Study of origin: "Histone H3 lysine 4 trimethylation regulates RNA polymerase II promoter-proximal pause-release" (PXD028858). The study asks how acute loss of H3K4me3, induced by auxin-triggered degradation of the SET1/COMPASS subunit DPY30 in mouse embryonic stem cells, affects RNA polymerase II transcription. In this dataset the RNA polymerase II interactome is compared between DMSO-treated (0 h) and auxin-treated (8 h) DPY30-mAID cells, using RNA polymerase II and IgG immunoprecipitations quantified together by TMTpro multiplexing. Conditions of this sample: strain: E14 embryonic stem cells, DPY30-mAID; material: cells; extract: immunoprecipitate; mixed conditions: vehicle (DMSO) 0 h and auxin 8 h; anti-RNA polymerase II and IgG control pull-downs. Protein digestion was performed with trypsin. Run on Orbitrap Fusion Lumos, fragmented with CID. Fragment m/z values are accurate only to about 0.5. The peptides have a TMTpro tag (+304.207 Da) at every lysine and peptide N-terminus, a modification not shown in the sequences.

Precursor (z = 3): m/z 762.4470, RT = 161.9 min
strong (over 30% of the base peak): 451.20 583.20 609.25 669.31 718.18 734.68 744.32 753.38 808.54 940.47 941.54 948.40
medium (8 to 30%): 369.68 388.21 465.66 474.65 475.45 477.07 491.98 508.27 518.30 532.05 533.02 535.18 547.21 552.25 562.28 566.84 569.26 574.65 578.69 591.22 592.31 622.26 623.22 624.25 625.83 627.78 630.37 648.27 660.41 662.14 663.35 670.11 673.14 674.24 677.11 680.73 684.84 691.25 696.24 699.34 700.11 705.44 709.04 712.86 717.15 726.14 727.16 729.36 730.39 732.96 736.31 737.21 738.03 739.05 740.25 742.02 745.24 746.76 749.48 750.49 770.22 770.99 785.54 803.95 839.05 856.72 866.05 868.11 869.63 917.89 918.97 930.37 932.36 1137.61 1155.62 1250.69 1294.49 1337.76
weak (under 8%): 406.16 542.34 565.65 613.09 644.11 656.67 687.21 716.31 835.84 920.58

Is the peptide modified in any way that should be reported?
The answer is no.

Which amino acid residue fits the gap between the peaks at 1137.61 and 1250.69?
The gap amounts to 113.08; the matching residue is leucine or isoleucine (L/I) at residue mass 113.08.

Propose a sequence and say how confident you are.
ELPPAEPVLSPLEGTK
Posterior probability: 99%

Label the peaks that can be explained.
406.16 = a1 | 451.20 = y1 | 547.21 = b2 | 552.25 = y2 | 565.65 = y8-H2O^2+ | 569.26 = b8^2+ | 574.65 = y8^2+ | 609.25 = y3 | 625.83 = b9^2+ | 644.11 = b3 | 669.31 = b10^2+ | 673.14 = y10^2+ | 718.18 = b11^2+ | 839.05 = b13^2+ | 941.54 = b6 | 948.40 = y6 | 1137.61 = b8 | 1250.69 = b9 | 1337.76 = b10

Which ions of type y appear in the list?
y1, y2, y3, y6, y8 and y10.

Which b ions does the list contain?
b2, b3, b6, b8, b9, b10, b11 and b13.

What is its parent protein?
Polymerase delta-interacting protein 3 (Poldip3, Q8BG81), residues 266 to 281.